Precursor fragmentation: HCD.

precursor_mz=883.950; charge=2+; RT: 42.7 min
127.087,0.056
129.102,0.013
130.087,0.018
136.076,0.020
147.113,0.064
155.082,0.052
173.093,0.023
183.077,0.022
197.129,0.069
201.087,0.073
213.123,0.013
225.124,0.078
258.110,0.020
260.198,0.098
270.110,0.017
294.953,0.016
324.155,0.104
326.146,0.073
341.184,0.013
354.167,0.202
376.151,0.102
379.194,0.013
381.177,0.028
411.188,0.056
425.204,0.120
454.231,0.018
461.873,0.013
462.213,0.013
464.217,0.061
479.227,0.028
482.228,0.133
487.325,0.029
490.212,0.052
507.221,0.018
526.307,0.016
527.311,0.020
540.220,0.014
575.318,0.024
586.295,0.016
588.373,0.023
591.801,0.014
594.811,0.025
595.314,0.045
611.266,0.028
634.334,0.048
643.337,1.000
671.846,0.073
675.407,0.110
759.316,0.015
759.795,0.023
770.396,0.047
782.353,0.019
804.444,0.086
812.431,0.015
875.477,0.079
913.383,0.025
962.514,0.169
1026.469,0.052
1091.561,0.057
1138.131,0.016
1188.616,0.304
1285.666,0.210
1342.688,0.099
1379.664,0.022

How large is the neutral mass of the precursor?
1765.885 Da, the result of (m/z minus 1.00728) times 2.

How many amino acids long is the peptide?
It has 17 residues.

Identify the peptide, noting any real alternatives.
[-17.0265]-QIEAGPPESAESTNILK
Conf.: 99%

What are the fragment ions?
147.113 y1
260.198 y2
487.325 y4
588.373 y5
675.407 y6
804.444 y7
875.477 y8
962.514 y9
1091.561 y10
1188.616 y11
594.811 y11^2+
1285.666 y12
643.337 y12^2+
1342.688 y13
671.846 y13^2+
225.124 b2
354.167 b3
425.204 b4
482.228 b5
129.102 y1-H2O
130.087 y1-NH3
586.295 y11-NH3^2+
634.334 y12-H2O^2+
464.217 b5-H2O
197.129 a2
454.231 a5
127.087 internal-GP-CO
155.082 internal-GP
173.093 internal-EA-CO
183.077 internal-EA-H2O
201.087 internal-EA
258.110 internal-EAG
324.155 internal-PPE
381.177 internal-GPPE
411.188 internal-PPES
611.266 internal-PPESAE